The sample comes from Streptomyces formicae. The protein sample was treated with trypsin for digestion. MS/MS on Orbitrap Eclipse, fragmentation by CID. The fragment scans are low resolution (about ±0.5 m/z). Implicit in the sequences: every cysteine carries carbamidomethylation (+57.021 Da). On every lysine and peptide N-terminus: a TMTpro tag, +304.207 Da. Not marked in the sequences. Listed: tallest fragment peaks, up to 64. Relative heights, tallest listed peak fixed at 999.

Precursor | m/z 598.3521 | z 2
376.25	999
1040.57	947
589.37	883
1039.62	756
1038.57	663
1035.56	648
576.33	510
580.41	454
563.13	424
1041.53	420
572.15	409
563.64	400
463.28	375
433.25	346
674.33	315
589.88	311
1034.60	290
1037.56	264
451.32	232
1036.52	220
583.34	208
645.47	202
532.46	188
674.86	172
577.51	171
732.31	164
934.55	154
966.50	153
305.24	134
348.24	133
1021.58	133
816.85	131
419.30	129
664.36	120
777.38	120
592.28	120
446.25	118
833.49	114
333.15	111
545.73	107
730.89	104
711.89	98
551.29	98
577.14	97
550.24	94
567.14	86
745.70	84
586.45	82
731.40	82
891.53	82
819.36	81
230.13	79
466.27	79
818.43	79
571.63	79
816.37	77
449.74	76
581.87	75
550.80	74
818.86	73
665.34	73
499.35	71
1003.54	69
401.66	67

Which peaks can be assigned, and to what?
419.30 b1, 446.25 y4-H2O, 532.46 b2, 551.29 y5, 589.37 p-H2O²⁺, 645.47 b3, 664.36 y6, 732.31 b4, 777.38 y7, 816.37 b5-NH3, 833.49 b5, 934.55 b6, 1003.54 b7-H2O, 1021.58 b7

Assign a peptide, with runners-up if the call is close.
{"NLLSTTSR": "99%"}

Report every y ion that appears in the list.
y5, y6 and y7.

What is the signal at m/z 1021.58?
The peak at m/z 1021.58 is assigned to b7, which represents the first 7 residues (NLLSTTS), charge 1+.

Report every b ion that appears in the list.
b1, b2, b3, b4, b5, b6 and b7.

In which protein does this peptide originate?
alpha-L-fucosidase (KY5_6569, A0A291QJ84), residues 323 to 330.